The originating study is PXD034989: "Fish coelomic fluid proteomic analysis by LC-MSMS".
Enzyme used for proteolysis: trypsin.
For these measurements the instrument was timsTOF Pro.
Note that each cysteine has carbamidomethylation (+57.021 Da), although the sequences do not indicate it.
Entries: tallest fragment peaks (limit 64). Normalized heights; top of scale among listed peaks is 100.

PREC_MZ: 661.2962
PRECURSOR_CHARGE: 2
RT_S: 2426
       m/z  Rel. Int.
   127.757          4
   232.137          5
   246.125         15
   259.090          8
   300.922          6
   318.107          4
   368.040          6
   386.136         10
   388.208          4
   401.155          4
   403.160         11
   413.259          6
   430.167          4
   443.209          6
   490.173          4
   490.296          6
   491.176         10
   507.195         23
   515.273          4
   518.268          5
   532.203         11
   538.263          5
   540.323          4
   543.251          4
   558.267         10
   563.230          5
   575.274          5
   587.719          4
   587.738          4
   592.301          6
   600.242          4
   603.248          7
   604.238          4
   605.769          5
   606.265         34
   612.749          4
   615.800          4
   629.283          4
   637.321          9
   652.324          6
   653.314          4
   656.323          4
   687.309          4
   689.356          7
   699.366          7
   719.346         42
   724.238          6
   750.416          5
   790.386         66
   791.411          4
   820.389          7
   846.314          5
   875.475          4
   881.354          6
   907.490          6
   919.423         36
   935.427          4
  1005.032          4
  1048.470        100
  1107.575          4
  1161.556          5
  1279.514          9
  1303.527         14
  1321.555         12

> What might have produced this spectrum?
{"CIEEALVCDGR": "99%"}

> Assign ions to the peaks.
{"y2+": 232.137, "a2+": 246.125, "EE internal": 259.090, "b3+": 403.160, "IEEA internal": 443.209, "y4-NH3+": 490.173, "y4+": 507.195, "b4+": 532.203, "b5+": 603.248, "y5+": 606.265, "y6+": 719.346, "y7+": 790.386, "y8+": 919.423, "y9+": 1048.470, "y10+": 1161.556}

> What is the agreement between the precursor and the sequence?
-1.8 ppm, based on a calculated m/z of 661.2974.